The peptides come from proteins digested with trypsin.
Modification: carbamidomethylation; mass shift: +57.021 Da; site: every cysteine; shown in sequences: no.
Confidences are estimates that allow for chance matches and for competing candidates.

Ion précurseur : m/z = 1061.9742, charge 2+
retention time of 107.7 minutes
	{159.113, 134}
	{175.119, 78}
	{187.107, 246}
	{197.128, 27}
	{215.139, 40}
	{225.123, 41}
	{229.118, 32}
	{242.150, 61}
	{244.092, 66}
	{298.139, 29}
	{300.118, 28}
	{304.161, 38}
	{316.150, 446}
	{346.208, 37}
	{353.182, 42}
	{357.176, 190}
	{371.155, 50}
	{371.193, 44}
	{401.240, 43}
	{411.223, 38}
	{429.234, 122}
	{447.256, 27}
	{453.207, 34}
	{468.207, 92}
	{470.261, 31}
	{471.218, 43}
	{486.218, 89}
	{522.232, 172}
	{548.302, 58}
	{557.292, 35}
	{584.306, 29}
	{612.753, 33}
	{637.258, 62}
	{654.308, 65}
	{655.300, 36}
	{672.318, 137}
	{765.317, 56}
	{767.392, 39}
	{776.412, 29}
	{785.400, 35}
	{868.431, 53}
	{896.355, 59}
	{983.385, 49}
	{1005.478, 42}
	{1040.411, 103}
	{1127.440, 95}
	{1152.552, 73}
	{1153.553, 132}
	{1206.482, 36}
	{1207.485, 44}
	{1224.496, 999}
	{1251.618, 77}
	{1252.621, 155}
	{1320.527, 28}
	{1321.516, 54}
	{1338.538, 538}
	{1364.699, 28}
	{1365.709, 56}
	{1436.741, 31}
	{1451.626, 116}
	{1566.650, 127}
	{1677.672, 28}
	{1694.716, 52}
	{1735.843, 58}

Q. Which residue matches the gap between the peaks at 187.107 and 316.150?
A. With a residue mass of 129.043, glutamate (E) matches the gap of 129.043.

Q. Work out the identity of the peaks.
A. 175.119 -> y_1, 304.161 -> y_2, 522.232 -> y_4, 637.258 -> y_5, 765.317 -> y_6, 896.355 -> y_7, 983.385 -> y_8, 1040.411 -> y_9, 1127.440 -> y_10, 1224.496 -> y_11, 612.753 -> y_11^2, 1338.538 -> y_12, 1451.626 -> y_13, 1566.650 -> y_14, 1694.716 -> y_15, 187.107 -> b_2, 316.150 -> b_3, 429.234 -> b_4, 557.292 -> b_5, 672.318 -> b_6, 785.400 -> b_7, 1206.482 -> y_11-H2O, 1320.527 -> y_12-H2O, 1321.516 -> y_12-NH3, 1677.672 -> y_15-NH3, 298.139 -> b_3-H2O, 411.223 -> b_4-H2O, 654.308 -> b_6-H2O, 767.392 -> b_7-H2O, 159.113 -> a_2, 401.240 -> a_4, 229.118 -> VE internal, 242.150 -> IQ internal, 244.092 -> QD internal, 353.182 -> EIQ-H2O internal, 357.176 -> IQD internal, 371.193 -> EIQ internal, 470.261 -> VEIQ internal, 471.218 -> QDIN internal, 486.218 -> EIQD internal, 1207.485 -> y_11-H2O M+1

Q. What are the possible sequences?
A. SVEIQDINPSGSMQDSMER - 99%

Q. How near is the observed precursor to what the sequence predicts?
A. Since the calculated m/z is 1061.9726, the error works out to +1.5 ppm.